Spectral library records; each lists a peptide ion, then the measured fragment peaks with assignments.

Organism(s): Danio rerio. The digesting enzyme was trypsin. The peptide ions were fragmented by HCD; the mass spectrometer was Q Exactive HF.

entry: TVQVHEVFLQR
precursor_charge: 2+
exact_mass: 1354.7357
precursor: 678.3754
mzs: [110.07, 120.08, 129.10, 130.09, 136.08, 147.11, 169.13, 173.13, 175.12, 183.11, 191.05, 197.13, 201.12, 208.07, 212.10, 213.58, 213.60, 226.12, 228.13, 233.16, 235.15, 263.14, 268.17, 269.13, 294.18, 301.44, 322.11, 329.18, 353.26, 378.09, 379.20, 381.25, 391.20, 401.16, 407.26, 464.75, 485.25, 491.30, 532.23, 569.31, 569.82, 576.26, 600.27, 662.40, 671.31, 691.28, 719.39, 762.32, 791.44, 817.36, 835.38, 905.51, 928.51, 929.49, 948.45, 949.46, 1027.58, 1040.38, 1044.52, 1155.63, 1170.50, 1217.47, 1243.51, 1262.50]
intensities: [27, 78, 100, 41, 83, 63, 21, 28, 40, 17, 76, 30, 40, 32, 26, 37, 49, 19, 25, 17, 78, 45, 96, 17, 77, 22, 33, 44, 32, 17, 25, 34, 24, 26, 22, 27, 30, 16, 18, 21, 17, 39, 39, 33, 34, 32, 34, 26, 46, 16, 39, 70, 73, 20, 23, 27, 22, 18, 20, 22, 37, 25, 16, 17]
ion: ["immonium H", "immonium F", null, null, null, null, null, "a2", "y1", "b2-H2O", null, null, "b2", null, null, null, null, null, null, null, null, null, null, null, null, null, null, "b3", null, null, null, null, null, null, null, "y7 2+", null, null, null, "y9-H2O 2+", null, null, null, "y5", null, null, null, null, "y6", null, null, null, "y7", null, null, null, "y8", null, null, "y9", null, null, null, null]
Reliability: 0.99

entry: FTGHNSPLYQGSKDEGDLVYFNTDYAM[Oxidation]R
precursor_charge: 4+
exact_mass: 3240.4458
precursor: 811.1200
mzs: [120.08, 136.08, 175.12, 195.09, 252.11, 262.15, 283.14, 284.14, 301.43, 323.15, 434.68, 492.26, 508.22, 508.71, 556.25, 607.28, 644.27, 671.27, 697.34, 698.35, 708.33, 767.36, 772.33, 793.38, 801.89, 802.38, 822.38, 823.36, 854.41, 862.45, 868.35, 869.34, 886.37, 901.42, 908.89, 917.41, 930.42, 959.95, 969.45, 973.95, 997.45, 1009.47, 1009.98, 1014.96, 1016.41, 1017.48, 1023.49, 1033.45, 1034.43, 1105.00, 1106.53, 1112.55, 1132.50, 1133.47, 1145.53, 1146.51, 1196.48, 1222.64, 1289.59, 1297.61, 1298.64, 1369.67, 1425.68, 1426.69]
intensities: [48, 100, 8, 28, 10, 16, 18, 8, 9, 7, 8, 9, 7, 8, 21, 8, 10, 17, 18, 8, 11, 7, 25, 81, 12, 20, 23, 7, 18, 9, 9, 11, 45, 11, 8, 47, 9, 8, 20, 34, 9, 7, 10, 9, 8, 24, 38, 32, 13, 10, 8, 9, 11, 8, 17, 13, 17, 7, 8, 10, 14, 8, 11, 31]
ion: ["immonium F", "immonium Y", "y1", "internal-GH", "internal-HN", null, null, null, null, null, "y7-H2O 2+", "y4-CH4SO", "y8-H2O 2+", "y8-NH3 2+", "y4", "y5-CH4SO", "b6", "y5", null, null, "y6-CH4SO", null, "y6", null, null, null, "b15-H2O 2+", null, "b8", null, "y7-H2O", "y7-NH3", "y7", null, "b17-NH3 2+", "b17 2+", null, null, null, "b18 2+", null, null, null, "b19-NH3 2+", "y8-NH3", "b9", "b19 2+", "y8", null, "b20 2+", null, null, "y9-CH4SO", null, "b10", null, "y9", null, "b12", null, null, null, null, null]
Reliability: 0.99